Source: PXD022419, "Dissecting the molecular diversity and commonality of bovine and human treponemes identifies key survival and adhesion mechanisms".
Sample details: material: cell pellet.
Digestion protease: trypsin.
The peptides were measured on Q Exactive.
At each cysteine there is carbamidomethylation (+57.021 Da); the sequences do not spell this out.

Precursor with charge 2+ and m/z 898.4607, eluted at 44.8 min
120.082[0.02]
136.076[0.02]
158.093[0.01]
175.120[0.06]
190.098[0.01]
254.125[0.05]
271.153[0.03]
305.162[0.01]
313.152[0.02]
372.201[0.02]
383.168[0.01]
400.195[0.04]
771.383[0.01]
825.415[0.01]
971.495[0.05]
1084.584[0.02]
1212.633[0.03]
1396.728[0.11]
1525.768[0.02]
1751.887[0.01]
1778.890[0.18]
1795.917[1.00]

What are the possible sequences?
NREPSQISINTYAFR (secure)

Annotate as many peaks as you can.
prec+ at 1795.92; y12+ at 1396.73; y1+ at 175.12; y8+ at 971.50; b2-NH3+ at 254.13; b3+ at 400.20; b2+ at 271.15; y10+ at 1212.63; Imm-F at 120.08; Imm-Y at 136.08; a3+ at 372.20; y9+ at 1084.58; internal PSQ at 313.15; y13+ at 1525.77; y2-NH3+ at 305.16; y1-NH3+ at 158.09; y6+ at 771.38; b7+ at 825.42; b3-NH3+ at 383.17

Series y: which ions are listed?
y1, y6, y8, y9, y10, y12 and y13.

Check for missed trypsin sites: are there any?
Uncut after R2; total 1.

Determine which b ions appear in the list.
b2, b3 and b7.